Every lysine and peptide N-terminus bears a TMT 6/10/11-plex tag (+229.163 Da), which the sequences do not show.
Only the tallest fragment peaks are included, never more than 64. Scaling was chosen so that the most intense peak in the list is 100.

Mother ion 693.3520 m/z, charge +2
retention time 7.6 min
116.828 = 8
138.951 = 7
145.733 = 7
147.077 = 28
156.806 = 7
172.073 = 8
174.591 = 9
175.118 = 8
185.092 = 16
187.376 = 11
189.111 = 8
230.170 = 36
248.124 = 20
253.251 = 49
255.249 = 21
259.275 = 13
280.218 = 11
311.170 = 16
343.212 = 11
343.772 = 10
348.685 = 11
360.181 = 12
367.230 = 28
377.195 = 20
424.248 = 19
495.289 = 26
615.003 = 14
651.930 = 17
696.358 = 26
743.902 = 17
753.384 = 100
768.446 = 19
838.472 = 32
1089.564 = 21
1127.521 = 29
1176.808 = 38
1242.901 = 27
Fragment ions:
y1+: 147.08
y2+: 248.12
b1+: 367.23
b2+: 424.25
b3+: 495.29
b6+: 696.36
b6++: 348.69
b7+: 753.38
b7++: 377.20
int GGG: 172.07
tag ion: 230.17
Candidate peptides:
* HGASGGGIGNTTQ, probability 99%
Mods: only the fixed ones; Calculated mass: 1384.6898 Da; Share of listed intensity explained: 42%; Bonds covered: 7 of 12; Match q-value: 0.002; Source protein: Dehydrin (KIW84_011009, A0A9D4YMF5); Peptide ends: one end was not made by the enzyme; Residues the ladder does not order: S4-G6, I8-T11

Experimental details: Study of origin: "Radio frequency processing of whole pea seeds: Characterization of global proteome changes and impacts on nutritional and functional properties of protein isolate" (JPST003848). The material is from Lathyrus oleraceus subsp. oleraceus. Recorded for this sample: material: seed protein isolate. Digest: trypsin. The spectra were recorded on Q Exactive.